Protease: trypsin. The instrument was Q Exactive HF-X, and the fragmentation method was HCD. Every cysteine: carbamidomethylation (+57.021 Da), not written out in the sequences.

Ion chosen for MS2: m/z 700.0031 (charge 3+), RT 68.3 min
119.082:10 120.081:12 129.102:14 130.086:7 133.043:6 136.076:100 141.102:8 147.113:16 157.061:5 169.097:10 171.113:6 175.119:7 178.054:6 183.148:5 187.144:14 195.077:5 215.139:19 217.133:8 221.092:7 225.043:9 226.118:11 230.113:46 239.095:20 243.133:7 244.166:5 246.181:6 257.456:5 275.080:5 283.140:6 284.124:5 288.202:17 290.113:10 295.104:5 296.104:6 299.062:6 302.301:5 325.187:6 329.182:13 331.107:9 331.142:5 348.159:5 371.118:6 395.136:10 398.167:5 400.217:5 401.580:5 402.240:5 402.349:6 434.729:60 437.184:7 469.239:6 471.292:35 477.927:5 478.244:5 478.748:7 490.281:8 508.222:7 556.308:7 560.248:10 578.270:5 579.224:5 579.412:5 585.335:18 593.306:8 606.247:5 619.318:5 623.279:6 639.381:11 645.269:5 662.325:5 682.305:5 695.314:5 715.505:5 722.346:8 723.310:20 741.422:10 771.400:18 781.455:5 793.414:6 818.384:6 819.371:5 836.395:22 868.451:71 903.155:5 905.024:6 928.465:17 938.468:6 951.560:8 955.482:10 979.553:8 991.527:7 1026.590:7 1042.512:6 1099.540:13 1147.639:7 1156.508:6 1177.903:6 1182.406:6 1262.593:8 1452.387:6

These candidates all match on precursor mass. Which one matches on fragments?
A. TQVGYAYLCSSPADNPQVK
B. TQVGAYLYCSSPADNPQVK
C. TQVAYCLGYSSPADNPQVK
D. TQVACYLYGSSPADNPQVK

Result: D, TQVACYLYGSSPADNPQVK. Matching b and y ions: 12 for A, 12 for B, 16 for C and 18 for D.

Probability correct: 0.99
Labelled peaks: 136.076 -> imm. Y | 868.451 -> y8 | 434.729 -> y8 2+ | 230.113 -> b2 | 471.292 -> y4 | 836.395 -> b7 | 723.310 -> b6 | 771.400 -> y7 | 585.335 -> y5 | 147.113 -> y1 | 129.102 -> y1-H2O | 1099.540 -> y11 | 329.182 -> b3 | 226.118 -> internal-PQ | 169.097 -> internal-PA | 560.248 -> b5 | 395.136 -> internal-ACY | 955.482 -> y9 | 1262.593 -> y12 | 141.102 -> internal-PA-CO | 508.222 -> internal-ACYL | 221.092 -> internal-YG | 437.184 -> internal-CYL | 478.748 -> y9 2+ isotope | 130.086 -> y1-NH3 | 325.187 -> internal-PQV | 469.239 -> y9-H2O 2+ | 1042.512 -> y10 | 133.043 -> imm. C(cam) | 171.113 -> internal-VA | 623.279 -> internal-PADNPQ | 246.181 -> y2 | 818.384 -> b7-H2O | 478.244 -> y9 2+ | 331.142 -> internal-VAC | 398.167 -> internal-PADN | 284.124 -> internal-PAD | 695.314 -> a6 | 819.371 -> b7-NH3 | 400.217 -> b4